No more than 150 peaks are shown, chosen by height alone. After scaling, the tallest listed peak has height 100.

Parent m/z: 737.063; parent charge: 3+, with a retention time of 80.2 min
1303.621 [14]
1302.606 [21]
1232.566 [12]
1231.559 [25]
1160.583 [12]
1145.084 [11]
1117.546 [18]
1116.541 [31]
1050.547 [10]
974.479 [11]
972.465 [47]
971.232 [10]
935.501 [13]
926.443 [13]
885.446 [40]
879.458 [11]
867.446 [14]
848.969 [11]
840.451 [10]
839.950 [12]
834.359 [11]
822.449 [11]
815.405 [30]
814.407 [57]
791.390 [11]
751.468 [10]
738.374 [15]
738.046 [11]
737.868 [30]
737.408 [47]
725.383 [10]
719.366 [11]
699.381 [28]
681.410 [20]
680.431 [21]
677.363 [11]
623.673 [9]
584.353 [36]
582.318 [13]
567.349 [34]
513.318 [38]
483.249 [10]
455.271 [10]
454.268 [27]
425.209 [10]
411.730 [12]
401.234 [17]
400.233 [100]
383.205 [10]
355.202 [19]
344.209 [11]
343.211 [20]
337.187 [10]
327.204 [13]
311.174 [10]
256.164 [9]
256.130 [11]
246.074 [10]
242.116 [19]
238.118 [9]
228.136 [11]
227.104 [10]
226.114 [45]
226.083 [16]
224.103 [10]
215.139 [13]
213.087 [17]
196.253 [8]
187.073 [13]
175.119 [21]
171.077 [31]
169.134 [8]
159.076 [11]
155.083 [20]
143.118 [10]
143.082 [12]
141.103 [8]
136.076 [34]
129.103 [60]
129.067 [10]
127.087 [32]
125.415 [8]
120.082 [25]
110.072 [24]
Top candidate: AGVPGTVVILADGSSADDAIGPAR (0.90)
Chemical formula: C94H157N27O34
Theoretical neutral mass: 2208.1386 Da
Bonds covered: 15 of 23
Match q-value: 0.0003
Source protein: Collagen alpha-1(VII) chain isoform X1 (COL7A1, A0ABM5FJS4)
Position in protein: 1320-1343
Precursor neutral mass: 2208.167 Da
Order not fixed by the main ion series: A1-G2, P4-V7, V8-L10, G13-S14, P22-A23
Fragment ions: y1 (175.119), y3 (343.211), y4 (400.233), y5 (513.318), y6 (584.353), y7 (699.381), y8 (814.407), y9 (885.446), y10 (972.465), y12 (1116.541), y13 (1231.559), y14 (1302.606), b2 (129.067), b3 (228.136), b7 (582.318), y4-17 (383.205), y9-18 (867.446), int PGT-18 (238.118), int PGT (256.130), int GVPG (311.174), int VPGT (355.202), int PGTVV (454.268), int PGTVVI (567.349), y4 isotope (401.234), int PGTVV isotope (455.271), y8 isotope (815.405), y12 isotope (1117.546), y13 isotope (1232.566), y14 isotope (1303.621)

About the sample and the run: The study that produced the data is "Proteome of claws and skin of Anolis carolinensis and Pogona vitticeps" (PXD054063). The study's record names Anolis carolinensis and Pogona vitticeps. Experimental condition: material: back skin. The digestion used trypsin. Instrument = Orbitrap Exploris 480; fragmentation = HCD.